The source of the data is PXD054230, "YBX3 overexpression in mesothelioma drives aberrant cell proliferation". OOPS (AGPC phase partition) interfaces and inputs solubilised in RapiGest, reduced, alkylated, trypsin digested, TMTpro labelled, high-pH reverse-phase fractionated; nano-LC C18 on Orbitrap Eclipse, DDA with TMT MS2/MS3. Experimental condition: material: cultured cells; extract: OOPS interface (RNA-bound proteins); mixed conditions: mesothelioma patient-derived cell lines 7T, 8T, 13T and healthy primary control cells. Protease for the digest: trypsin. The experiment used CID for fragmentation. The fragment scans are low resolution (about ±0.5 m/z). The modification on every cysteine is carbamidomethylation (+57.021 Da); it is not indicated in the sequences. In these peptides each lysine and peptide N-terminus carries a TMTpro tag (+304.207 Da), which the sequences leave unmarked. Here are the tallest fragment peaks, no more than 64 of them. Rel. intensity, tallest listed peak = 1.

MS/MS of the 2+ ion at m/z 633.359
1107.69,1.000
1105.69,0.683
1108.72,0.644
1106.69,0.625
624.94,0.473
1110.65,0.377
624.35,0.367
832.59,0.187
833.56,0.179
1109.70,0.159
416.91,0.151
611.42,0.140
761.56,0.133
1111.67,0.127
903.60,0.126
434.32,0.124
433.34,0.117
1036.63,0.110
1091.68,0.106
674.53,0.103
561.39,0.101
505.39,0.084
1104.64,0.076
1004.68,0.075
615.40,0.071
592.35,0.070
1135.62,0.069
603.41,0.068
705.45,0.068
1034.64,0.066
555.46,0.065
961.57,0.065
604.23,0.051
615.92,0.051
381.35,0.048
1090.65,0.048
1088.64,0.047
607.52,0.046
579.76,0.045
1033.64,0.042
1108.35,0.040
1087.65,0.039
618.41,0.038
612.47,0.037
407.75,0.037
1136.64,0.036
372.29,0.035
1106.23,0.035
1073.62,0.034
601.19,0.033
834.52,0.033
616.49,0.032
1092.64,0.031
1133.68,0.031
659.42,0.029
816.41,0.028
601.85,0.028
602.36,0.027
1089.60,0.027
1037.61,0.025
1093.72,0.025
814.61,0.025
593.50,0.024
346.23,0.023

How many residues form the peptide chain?
Number of residues: 9.

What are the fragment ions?
- 346.23: y3-NH3+
- 433.34: b1+
- 434.32: y4+
- 505.39: y5+
- 561.39: b2+
- 592.35: y6+
- 593.50: y6+ isotope
- 624.35: prec-H2O++
- 674.53: b3+
- 705.45: y7+
- 761.56: b4+
- 814.61: b5-H2O+
- 832.59: b5+
- 833.56: y8+
- 834.52: y8+ isotope
- 903.60: b6+
- 1004.68: b7+
- 1073.62: b8-H2O+
- 1091.68: b8+
- 1092.64: b8+ isotope

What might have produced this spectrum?
QQLSAATSR
Assignment confidence: very high, 99%
Could also be: none close

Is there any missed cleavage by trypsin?
None present.

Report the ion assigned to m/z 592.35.
The signal at m/z 592.35 is annotated y6+: the last 6 residues (SAATSR), charge 1+.

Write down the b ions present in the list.
b1, b2, b3, b4, b5, b6, b7 and b8.

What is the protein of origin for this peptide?
Centrosomal protein of 55 kDa (CEP55, Q53EZ4), residues 130 to 138.